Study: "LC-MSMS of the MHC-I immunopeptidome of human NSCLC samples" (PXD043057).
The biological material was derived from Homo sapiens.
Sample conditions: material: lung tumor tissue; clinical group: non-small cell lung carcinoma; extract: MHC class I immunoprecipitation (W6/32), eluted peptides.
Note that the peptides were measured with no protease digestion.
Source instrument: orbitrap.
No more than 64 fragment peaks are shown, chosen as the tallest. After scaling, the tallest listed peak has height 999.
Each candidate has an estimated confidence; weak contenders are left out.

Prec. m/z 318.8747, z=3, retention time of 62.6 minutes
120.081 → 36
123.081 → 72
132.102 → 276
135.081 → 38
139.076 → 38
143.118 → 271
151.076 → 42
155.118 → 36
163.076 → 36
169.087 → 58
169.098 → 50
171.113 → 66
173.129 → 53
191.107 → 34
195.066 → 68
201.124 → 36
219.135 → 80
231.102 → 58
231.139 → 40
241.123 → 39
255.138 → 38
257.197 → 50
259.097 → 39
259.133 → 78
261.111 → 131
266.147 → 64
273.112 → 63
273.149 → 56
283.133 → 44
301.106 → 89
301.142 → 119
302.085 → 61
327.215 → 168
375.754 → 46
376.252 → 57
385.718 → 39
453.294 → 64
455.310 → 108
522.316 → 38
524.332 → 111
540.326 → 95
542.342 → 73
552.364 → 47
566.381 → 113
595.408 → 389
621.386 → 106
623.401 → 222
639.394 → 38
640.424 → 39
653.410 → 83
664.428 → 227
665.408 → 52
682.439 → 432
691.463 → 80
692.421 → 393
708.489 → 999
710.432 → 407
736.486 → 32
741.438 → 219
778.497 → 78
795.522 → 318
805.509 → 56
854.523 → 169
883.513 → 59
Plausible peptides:
  AVRKPAISL	99%
Theoretical neutral mass: 953.6022 Da
Mass error: +0.1 ppm
Explained intensity: 36%
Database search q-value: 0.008
Protein: Striatin-interacting protein 1 (STRIP1, Q5VSL9)
Taxon: Homo sapiens
Assignments:
120.081 → 36 [?]
123.081 → 72 [?]
132.102 → 276 [y1]
135.081 → 38 [?]
139.076 → 38 [?]
143.118 → 271 [a2]
151.076 → 42 [?]
155.118 → 36 [?]
163.076 → 36 [?]
169.087 → 58 [?]
169.098 → 50 [?]
171.113 → 66 [b2]
173.129 → 53 [?]
191.107 → 34 [?]
195.066 → 68 [?]
201.124 → 36 [y2-H2O]
219.135 → 80 [y2]
231.102 → 58 [?]
231.139 → 40 [?]
241.123 → 39 [?]
255.138 → 38 [?]
257.197 → 50 [?]
259.097 → 39 [?]
259.133 → 78 [?]
261.111 → 131 [?]
266.147 → 64 [?]
273.112 → 63 [?]
273.149 → 56 [?]
283.133 → 44 [?]
301.106 → 89 [?]
301.142 → 119 [?]
302.085 → 61 [?]
327.215 → 168 [b3]
375.754 → 46 [?]
376.252 → 57 [?]
385.718 → 39 [?]
453.294 → 64 [?]
455.310 → 108 [b4]
522.316 → 38 [?]
524.332 → 111 [?]
540.326 → 95 [?]
542.342 → 73 [?]
552.364 → 47 [b5]
566.381 → 113 [?]
595.408 → 389 [a6]
621.386 → 106 [?]
623.401 → 222 [b6]
639.394 → 38 [?]
640.424 → 39 [?]
653.410 → 83 [?]
664.428 → 227 [?]
665.408 → 52 [?]
682.439 → 432 [?]
691.463 → 80 [?]
692.421 → 393 [?]
708.489 → 999 [a7]
710.432 → 407 [?]
736.486 → 32 [b7]
741.438 → 219 [?]
778.497 → 78 [?]
795.522 → 318 [?]
805.509 → 56 [b8-H2O]
854.523 → 169 [?]
883.513 → 59 [?]